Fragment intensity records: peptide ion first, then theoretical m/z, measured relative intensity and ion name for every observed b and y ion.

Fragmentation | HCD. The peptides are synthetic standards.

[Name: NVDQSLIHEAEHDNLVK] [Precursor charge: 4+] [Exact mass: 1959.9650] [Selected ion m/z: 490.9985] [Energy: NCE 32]
Mass | height | Ion
--- | --- | ---
147.113 | 53 | y1
214.119 | 20 | b2
246.181 | 16 | y2
329.146 | 4 | b3
363.201 | 12 | y6 2+
397.863 | 14 | y10 3+
435.558 | 12 | y11 3+
463.241 | 6 | y8 2+
473.253 | 3 | y12 3+
473.308 | 17 | y4
502.263 | 6 | y13 3+
518.757 | 4 | b9 2+
527.762 | 11 | y9 2+
583.292 | 5 | y15 3+
588.335 | 16 | y5
596.291 | 100 | y10 2+
616.315 | 11 | y16 3+
652.833 | 41 | y11 2+
709.375 | 21 | y12 2+
725.394 | 18 | y6
752.891 | 71 | y13 2+
854.437 | 10 | y7
925.474 | 24 | y8
1054.516 | 29 | y9
1191.575 | 12 | y10

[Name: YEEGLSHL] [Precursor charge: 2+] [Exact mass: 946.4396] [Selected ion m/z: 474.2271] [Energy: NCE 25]
Mass | height | Ion
--- | --- | ---
269.161 | 8 | y2
293.113 | 64 | b2
356.193 | 12 | y3
408.680 | 1 | b7 2+
422.156 | 8 | b3
469.277 | 2 | y4
526.298 | 31 | y5
655.341 | 100 | y6
784.384 | 33 | y7

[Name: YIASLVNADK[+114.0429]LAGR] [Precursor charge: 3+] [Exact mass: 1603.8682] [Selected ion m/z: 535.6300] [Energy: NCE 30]
Mass | height | Ion
--- | --- | ---
175.119 | 5 | y1
232.140 | 21 | y2
277.155 | 40 | b2
303.178 | 26 | y3
329.703 | 3 | y5 2+
348.192 | 6 | b3
416.262 | 25 | y4
422.735 | 8 | y7 2+
435.224 | 3 | b4
479.757 | 18 | y8 2+
529.291 | 23 | y9 2+
585.833 | 12 | y10 2+
629.349 | 17 | y11 2+
658.399 | 20 | y5
664.868 | 39 | y12 2+
721.410 | 6 | y13 2+
773.426 | 33 | y6
844.464 | 40 | y7
958.506 | 100 | y8
1057.575 | 25 | y9
1170.659 | 3 | y10

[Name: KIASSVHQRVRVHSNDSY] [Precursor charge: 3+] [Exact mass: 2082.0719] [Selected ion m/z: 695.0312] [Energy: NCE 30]
Mass | height | Ion
--- | --- | ---
182.081 | 1 | y1
242.186 | 4 | b2
269.113 | 2 | y2
749.369 | 3 | y12 2+
749.939 | 2 | b13 2+
842.419 | 5 | y14 2+
850.477 | 1 | b15 2+
885.935 | 15 | y15 2+
907.990 | 3 | b16 2+
921.454 | 100 | y16 2+
951.506 | 3 | b17 2+
977.996 | 47 | y17 2+

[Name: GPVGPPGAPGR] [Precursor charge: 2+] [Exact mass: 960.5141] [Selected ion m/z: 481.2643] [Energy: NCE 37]
Mass | height | Ion
--- | --- | ---
155.081 | 80 | b2
175.119 | 7 | y1
254.150 | 7 | b3
277.656 | 23 | y6 2+
311.171 | 8 | b4
326.182 | 28 | y7 2+
329.193 | 11 | y3
400.230 | 3 | y4
408.224 | 1 | b5
457.252 | 15 | y5
554.305 | 70 | y6
633.336 | 4 | b8
651.357 | 48 | y7
708.379 | 100 | y8
807.447 | 26 | y9

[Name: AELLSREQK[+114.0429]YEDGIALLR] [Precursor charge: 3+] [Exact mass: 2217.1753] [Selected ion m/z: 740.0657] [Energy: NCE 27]
Mass | height | Ion
--- | --- | ---
175.119 | 7 | y1
288.203 | 3 | y2
401.287 | 3 | y3
472.324 | 9 | y4
585.317 | 10 | b9 2+
585.408 | 2 | y5
642.430 | 24 | y6
666.849 | 8 | b10 2+
670.388 | 2 | b6
731.370 | 11 | b11 2+
757.457 | 14 | y7
788.884 | 6 | b12 2+
817.394 | 4 | b13 2+
873.936 | 2 | b14 2+
886.499 | 11 | y8
909.455 | 4 | b15 2+
953.013 | 100 | y15 2+
1049.563 | 11 | y9
1169.627 | 8 | b9
1332.691 | 2 | b10

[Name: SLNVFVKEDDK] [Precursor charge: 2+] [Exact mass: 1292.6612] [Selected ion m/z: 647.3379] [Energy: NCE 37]
Mass | height | Ion
--- | --- | ---
147.113 | 29 | y1
201.123 | 84 | b2
262.140 | 55 | y2
315.166 | 86 | b3
377.167 | 23 | y3
414.235 | 18 | b4
440.724 | 12 | y7 2+
490.258 | 7 | y8 2+
506.209 | 55 | y4
547.280 | 6 | y9 2+
561.303 | 7 | b5
603.822 | 3 | y10 2+
634.304 | 75 | y5
733.373 | 54 | y6
880.441 | 100 | y7
917.509 | 2 | b8
979.509 | 25 | y8
1032.536 | 4 | b9
1093.552 | 26 | y9

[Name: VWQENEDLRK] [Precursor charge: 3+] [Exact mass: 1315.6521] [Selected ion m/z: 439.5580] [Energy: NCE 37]
Mass | height | Ion
--- | --- | ---
147.113 | 14 | y1
208.653 | 5 | y3 2+
266.166 | 3 | y4 2+
286.155 | 12 | b2
303.214 | 19 | y2
387.709 | 6 | y6 2+
414.214 | 3 | b3
416.298 | 100 | y3
452.230 | 3 | y7 2+
531.325 | 35 | y4
660.367 | 19 | y5
774.410 | 38 | y6
903.453 | 41 | y7
1031.512 | 14 | y8

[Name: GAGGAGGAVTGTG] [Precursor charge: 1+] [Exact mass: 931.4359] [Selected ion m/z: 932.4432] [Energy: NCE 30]
Mass | height | Ion
--- | --- | ---
129.066 | 3 | b2
177.087 | 5 | y2
186.087 | 11 | b3
234.108 | 7 | y3
243.109 | 19 | b4
314.146 | 57 | b5
335.156 | 21 | y4
371.167 | 53 | b6
428.189 | 23 | b7
434.225 | 15 | y5
499.226 | 100 | b8
505.262 | 6 | y6
562.283 | 8 | y7
598.294 | 74 | b9
619.305 | 10 | y8
699.342 | 42 | b10
747.363 | 8 | y10
756.363 | 16 | b11
804.385 | 14 | y11
857.411 | 13 | b12

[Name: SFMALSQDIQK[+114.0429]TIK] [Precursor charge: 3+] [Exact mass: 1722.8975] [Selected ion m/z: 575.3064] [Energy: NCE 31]
Mass | height | Ion
--- | --- | ---
147.113 | 32 | y1
235.108 | 100 | b2
260.197 | 17 | y2
361.245 | 26 | y3
366.148 | 22 | b3
422.766 | 6 | y6 2+
437.185 | 16 | b4
544.309 | 13 | y8 2+
550.269 | 7 | b5
587.825 | 69 | y9 2+
603.382 | 35 | y4
644.367 | 44 | y10 2+
679.886 | 52 | y11 2+
731.441 | 64 | y5
745.406 | 66 | y12 2+
844.525 | 34 | y6
880.387 | 5 | b8
959.552 | 67 | y7
1087.611 | 23 | y8
1174.643 | 59 | y9
1287.727 | 9 | y10